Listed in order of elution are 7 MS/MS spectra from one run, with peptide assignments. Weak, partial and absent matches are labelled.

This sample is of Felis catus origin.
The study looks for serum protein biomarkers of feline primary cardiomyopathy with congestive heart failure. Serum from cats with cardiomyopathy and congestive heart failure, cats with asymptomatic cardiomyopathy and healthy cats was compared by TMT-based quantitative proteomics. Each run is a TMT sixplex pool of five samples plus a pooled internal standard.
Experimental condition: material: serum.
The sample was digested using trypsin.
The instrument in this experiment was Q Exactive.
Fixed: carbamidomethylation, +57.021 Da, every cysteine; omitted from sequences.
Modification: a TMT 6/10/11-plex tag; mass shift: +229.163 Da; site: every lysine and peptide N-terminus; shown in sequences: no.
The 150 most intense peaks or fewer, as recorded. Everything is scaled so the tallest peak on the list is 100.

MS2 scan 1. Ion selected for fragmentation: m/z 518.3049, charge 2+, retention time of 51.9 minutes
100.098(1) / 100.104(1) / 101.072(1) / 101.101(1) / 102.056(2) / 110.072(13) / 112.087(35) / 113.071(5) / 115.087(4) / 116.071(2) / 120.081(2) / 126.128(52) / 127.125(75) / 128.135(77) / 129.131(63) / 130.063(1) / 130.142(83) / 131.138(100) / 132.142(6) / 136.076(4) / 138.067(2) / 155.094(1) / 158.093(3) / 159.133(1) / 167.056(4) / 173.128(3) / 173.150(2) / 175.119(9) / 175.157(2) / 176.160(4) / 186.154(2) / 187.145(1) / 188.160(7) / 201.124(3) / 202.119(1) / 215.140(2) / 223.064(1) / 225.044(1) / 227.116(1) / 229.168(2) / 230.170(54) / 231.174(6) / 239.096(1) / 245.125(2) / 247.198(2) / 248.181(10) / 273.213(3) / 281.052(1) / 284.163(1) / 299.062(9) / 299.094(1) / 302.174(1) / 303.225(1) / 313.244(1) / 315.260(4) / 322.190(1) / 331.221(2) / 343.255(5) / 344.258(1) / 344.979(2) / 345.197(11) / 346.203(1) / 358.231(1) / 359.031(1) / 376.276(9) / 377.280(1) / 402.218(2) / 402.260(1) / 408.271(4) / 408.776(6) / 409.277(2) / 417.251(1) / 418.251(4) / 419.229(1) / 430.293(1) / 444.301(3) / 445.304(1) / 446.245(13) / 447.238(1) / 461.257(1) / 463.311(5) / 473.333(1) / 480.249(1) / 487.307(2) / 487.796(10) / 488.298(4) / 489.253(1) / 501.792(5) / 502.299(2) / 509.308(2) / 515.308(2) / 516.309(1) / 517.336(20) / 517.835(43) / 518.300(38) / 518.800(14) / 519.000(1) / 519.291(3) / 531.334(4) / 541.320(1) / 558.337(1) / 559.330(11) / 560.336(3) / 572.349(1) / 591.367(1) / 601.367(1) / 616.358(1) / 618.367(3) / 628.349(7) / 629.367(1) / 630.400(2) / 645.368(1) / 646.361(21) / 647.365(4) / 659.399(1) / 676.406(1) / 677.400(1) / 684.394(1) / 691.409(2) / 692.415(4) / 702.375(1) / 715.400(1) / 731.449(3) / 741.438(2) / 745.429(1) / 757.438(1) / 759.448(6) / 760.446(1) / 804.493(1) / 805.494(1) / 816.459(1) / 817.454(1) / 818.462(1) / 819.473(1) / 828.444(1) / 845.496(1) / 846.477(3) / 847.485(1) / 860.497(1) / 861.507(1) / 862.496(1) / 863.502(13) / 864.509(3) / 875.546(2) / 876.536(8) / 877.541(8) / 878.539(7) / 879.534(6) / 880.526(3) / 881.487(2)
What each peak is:
ion	m/z
imm(E)	102.056
imm(R-NH3)	112.087
tag reporter	126.128
tag reporter	127.125
tag reporter	128.135
tag reporter	129.131
tag reporter	130.142
tag reporter	131.138
tag reporter isotope	132.142
y1-NH3	158.093
y1	175.119
intact tag	230.170
intact tag isotope	231.174
a1	315.260
b1	343.255
b1 isotope	344.258
y3	417.251
b2	430.293
b4	618.367
b5	731.449
b6	860.497
b6 isotope	861.507
Candidates: {"LSSTLER at M+1": "tentative, 50%", "none of these": "tentative, 50%"}

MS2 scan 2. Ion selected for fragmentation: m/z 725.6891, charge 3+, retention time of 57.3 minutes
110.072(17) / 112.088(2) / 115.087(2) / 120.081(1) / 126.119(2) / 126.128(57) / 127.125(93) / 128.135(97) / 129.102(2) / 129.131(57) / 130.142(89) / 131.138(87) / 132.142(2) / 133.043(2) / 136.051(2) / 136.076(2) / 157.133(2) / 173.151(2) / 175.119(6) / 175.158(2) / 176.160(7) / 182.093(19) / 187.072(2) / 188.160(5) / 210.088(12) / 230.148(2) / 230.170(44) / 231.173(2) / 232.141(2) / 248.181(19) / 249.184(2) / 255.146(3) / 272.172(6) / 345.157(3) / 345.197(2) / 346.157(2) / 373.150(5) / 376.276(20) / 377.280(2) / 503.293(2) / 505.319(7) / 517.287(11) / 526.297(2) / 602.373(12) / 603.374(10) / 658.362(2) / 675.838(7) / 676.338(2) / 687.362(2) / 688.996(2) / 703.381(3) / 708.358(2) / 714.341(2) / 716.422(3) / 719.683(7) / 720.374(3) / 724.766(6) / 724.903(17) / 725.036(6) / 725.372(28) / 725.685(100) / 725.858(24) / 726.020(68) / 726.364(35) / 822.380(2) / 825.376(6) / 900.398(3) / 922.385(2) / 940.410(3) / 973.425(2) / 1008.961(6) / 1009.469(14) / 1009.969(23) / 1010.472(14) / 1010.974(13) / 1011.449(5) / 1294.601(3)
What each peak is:
ion	m/z
tag reporter	126.119
tag reporter	126.128
tag reporter	127.125
tag reporter	128.135
tag reporter	129.131
tag reporter	130.142
tag reporter	131.138
tag reporter isotope	132.142
imm(C(cam))	133.043
imm(Y)	136.076
intact tag	230.170
intact tag isotope	231.173
b1	345.197
y1	376.276
y1 isotope	377.280
y2	505.319
b5++	517.287
b8++	675.838
b8++ isotope	676.338
p-H2O+++	719.683
p+++	725.685
p+++ isotope	726.020
y4	825.376
b11++	900.398
y5-H2O	922.385
y5	940.410
y6	1011.449
Candidates: {"DKYGE[Dehydrated]MADCCEK": "fair, 75%", "none of these": "speculative, 25%"}

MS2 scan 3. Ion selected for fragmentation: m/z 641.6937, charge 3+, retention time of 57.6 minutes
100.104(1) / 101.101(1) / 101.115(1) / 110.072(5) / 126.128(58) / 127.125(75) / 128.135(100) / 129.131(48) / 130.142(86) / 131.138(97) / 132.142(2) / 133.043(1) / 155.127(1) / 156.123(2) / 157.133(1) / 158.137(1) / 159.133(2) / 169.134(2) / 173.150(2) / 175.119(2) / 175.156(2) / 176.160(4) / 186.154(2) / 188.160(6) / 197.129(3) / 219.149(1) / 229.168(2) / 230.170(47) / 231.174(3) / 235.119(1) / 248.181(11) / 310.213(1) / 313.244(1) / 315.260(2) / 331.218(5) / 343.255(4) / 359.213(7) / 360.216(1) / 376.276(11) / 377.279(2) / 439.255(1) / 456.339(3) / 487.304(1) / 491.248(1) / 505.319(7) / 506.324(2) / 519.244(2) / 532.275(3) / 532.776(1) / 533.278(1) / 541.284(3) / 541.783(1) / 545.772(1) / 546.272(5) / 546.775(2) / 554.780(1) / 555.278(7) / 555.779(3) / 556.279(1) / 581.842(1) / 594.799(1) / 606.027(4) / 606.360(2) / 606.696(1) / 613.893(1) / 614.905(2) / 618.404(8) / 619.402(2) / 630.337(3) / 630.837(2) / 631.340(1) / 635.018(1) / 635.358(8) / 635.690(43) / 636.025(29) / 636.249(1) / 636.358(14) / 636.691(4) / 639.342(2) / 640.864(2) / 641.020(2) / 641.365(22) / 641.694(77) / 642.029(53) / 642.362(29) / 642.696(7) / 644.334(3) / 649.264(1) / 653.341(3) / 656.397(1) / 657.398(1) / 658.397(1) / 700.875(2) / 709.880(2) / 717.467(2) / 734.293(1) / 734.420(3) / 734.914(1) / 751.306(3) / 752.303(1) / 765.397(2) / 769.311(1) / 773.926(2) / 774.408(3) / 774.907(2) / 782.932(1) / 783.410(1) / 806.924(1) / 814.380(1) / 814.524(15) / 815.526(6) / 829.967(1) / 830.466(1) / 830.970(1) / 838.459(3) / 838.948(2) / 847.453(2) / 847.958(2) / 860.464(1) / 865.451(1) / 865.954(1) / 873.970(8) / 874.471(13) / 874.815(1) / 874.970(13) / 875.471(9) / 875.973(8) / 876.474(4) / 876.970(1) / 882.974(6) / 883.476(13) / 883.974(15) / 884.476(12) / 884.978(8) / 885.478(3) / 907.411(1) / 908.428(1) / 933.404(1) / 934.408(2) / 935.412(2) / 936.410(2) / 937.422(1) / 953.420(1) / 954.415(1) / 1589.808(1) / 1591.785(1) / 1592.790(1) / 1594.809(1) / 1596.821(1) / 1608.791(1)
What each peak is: no ion series assigned
Candidates: unknown

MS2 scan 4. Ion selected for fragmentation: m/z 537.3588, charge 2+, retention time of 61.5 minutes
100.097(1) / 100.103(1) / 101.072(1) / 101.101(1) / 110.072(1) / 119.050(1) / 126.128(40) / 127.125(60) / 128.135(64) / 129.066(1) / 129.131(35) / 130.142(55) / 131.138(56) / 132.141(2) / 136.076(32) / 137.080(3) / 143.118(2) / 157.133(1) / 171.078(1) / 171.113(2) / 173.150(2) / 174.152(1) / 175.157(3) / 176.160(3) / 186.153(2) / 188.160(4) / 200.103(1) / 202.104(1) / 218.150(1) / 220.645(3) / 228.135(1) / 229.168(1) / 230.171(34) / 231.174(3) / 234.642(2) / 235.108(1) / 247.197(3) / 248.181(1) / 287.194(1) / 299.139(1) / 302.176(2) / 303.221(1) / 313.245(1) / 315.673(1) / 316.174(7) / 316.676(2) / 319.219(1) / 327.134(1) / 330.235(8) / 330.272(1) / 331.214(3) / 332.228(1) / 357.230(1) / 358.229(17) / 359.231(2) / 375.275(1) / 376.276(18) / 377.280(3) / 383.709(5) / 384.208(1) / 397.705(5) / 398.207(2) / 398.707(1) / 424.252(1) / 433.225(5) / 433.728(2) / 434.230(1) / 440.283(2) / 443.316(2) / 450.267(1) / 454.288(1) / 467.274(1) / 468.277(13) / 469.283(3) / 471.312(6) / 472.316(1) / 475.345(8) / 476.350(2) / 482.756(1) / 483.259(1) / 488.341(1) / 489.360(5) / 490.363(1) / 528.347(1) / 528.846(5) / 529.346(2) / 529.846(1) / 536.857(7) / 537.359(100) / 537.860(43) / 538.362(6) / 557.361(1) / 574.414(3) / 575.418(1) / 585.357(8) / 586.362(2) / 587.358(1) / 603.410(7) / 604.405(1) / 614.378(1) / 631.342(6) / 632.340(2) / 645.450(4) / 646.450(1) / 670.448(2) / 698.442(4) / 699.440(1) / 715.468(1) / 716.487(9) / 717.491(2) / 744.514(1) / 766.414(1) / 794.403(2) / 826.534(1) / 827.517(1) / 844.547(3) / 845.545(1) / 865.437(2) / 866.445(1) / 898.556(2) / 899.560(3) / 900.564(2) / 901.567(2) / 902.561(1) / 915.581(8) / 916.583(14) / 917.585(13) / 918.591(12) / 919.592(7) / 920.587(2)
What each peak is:
ion	m/z
tag reporter	126.128
tag reporter	127.125
tag reporter	128.135
tag reporter	129.131
tag reporter	130.142
tag reporter	131.138
tag reporter isotope	132.141
int LGG	228.135
intact tag	230.171
intact tag isotope	231.174
b1	287.194
a2	330.235
b2	358.229
b2 isotope	359.231
y1	376.276
y1 isotope	377.280
a3	443.316
b3	471.312
b3 isotope	472.316
y2	489.360
y2 isotope	490.363
p-NH3++	528.846
p-NH3++ isotope	529.346
p-NH3++ 2nd isotope	529.846
p++	537.359
p++ isotope	537.860
p++ 2nd isotope	538.362
a5	557.361
b5	585.357
b5 isotope	586.362
y4	603.410
a6	670.448
b6	698.442
b6 isotope	699.440
y5	716.487
y5 isotope	717.491
Candidates: {"GALGGLK": "tentative, 50%", "GLAGGLK": "speculative, 15%", "none of these": "speculative, 35%"}

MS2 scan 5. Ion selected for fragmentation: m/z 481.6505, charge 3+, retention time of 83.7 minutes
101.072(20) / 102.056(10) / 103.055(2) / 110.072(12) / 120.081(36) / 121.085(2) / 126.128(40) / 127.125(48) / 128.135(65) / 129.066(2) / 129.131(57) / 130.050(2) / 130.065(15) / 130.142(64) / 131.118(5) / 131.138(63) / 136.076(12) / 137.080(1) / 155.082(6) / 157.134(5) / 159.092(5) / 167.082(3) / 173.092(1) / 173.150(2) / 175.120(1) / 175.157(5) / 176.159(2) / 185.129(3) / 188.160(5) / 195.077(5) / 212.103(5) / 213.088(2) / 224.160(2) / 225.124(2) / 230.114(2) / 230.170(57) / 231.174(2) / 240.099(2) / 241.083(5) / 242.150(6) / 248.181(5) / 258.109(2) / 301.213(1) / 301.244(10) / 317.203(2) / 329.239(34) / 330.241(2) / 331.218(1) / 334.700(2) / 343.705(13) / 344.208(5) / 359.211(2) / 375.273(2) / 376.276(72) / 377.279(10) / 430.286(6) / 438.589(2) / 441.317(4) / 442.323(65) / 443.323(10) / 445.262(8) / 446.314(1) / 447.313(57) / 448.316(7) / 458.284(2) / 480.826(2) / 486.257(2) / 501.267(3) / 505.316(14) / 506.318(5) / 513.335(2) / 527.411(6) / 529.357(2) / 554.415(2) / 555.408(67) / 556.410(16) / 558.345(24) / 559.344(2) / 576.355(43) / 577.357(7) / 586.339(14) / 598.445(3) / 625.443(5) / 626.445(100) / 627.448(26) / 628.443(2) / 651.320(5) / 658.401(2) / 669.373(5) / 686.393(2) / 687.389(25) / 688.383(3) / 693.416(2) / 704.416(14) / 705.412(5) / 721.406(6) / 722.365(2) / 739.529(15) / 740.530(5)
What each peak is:
ion	m/z
imm(Q)	101.072
imm(E)	102.056
tag reporter	126.128
tag reporter	127.125
tag reporter	128.135
tag reporter	129.131
tag reporter	130.142
tag reporter	131.138
int IA-CO	157.134
int IA	185.129
y2++	224.160
int QE-CO	230.114
intact tag	230.170
intact tag isotope	231.174
int QE-H2O	240.099
int LQ	242.150
int QE	258.109
a1	301.244
b1	329.239
b1 isotope	330.241
y4-H2O++	343.705
y4-H2O++ isotope	344.208
y1	376.276
y1 isotope	377.279
y2-NH3	430.286
b2	442.323
b2 isotope	443.323
y2	447.313
y2 isotope	448.316
a3	527.411
b3	555.408
b3 isotope	556.410
y3-H2O	558.345
y3-H2O isotope	559.344
y3	576.355
y3 isotope	577.357
a4	598.445
b4	626.445
b4 isotope	627.448
y4-NH3	687.389
y4	704.416
b5	739.529
b5 isotope	740.530
Candidates: {"VLIALQEAK": "firm, 99%"}
Formula: C61[13C]8H121N13[15N]2O17 | Monoisotopic mass: 1441.9274 Da | Explained intensity: 81%

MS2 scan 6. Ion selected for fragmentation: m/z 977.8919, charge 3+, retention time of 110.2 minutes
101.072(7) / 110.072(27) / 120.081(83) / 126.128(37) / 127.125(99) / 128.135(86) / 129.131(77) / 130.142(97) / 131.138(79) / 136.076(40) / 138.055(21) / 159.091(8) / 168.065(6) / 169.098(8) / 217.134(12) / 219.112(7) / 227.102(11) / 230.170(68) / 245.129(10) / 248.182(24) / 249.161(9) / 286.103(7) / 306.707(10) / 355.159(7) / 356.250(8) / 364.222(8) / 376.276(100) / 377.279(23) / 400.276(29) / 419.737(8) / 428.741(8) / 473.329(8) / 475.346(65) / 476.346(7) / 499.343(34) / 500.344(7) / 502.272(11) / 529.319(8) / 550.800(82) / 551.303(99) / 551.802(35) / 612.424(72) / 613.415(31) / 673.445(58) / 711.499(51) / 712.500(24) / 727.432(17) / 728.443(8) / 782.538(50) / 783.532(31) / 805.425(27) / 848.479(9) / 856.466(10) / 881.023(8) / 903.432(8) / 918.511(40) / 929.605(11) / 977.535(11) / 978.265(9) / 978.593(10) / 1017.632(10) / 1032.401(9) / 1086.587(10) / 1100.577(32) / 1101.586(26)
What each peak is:
ion	m/z
imm(Q)	101.072
imm(F)	120.081
tag reporter	126.128
tag reporter	127.125
tag reporter	128.135
tag reporter	129.131
tag reporter	130.142
tag reporter	131.138
intact tag	230.170
int PEQ	355.159
y1	376.276
y1 isotope	377.279
b3	529.319
y4	673.445
b5	805.425
b6	918.511
b8	1086.587
Candidates: {"IADFELPAITM[Oxidation]PEQTIEIPSIK at M+1": "tentative, 40%", "none of these": "tentative, 60%"}

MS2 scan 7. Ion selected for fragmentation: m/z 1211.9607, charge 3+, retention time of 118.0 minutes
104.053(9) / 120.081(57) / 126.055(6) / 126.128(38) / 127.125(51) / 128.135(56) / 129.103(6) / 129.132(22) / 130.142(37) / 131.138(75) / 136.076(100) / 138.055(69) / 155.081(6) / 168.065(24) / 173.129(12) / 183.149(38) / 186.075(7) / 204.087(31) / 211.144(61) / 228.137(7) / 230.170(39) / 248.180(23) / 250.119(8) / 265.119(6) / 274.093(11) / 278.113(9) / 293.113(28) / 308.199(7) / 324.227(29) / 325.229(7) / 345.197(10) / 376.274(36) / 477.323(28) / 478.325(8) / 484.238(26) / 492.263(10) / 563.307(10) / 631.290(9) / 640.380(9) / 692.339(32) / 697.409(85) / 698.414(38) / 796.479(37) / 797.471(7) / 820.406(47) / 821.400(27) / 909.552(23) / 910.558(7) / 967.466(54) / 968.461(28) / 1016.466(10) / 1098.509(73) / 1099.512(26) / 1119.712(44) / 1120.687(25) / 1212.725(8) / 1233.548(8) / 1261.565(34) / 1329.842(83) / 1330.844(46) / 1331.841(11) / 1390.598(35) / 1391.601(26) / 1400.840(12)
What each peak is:
ion	m/z
imm(M)	104.053
imm(F)	120.081
tag reporter	126.128
tag reporter	127.125
tag reporter	128.135
tag reporter	129.132
tag reporter	130.142
tag reporter	131.138
imm(Y)	136.076
int LP-CO	183.149
int LP	211.144
intact tag	230.170
int NY-CO	250.119
int YT	265.119
int NY	278.113
int YE	293.113
int LPL	324.227
int LPL isotope	325.229
b1	345.197
y1	376.274
y2	477.323
y2 isotope	478.325
b2	492.263
b3	563.307
y3	640.380
b4	692.339
y4	697.409
y4 isotope	698.414
y5	796.479
b5	820.406
y6	909.552
y6 isotope	910.558
b6	967.466
b6 isotope	968.461
b7	1098.509
b7 isotope	1099.512
y8	1119.712
b8	1261.565
b9	1390.598
b9 isotope	1391.601
Candidates: {"DFAEQFMYEYSINYGQAP[Oxidation]LPLLVGYTK at M+2": "good, 95%"}
Formula: C165[13C]8H253N33[15N]2O48S | Monoisotopic mass: 3630.8362 Da | Explained intensity: 74%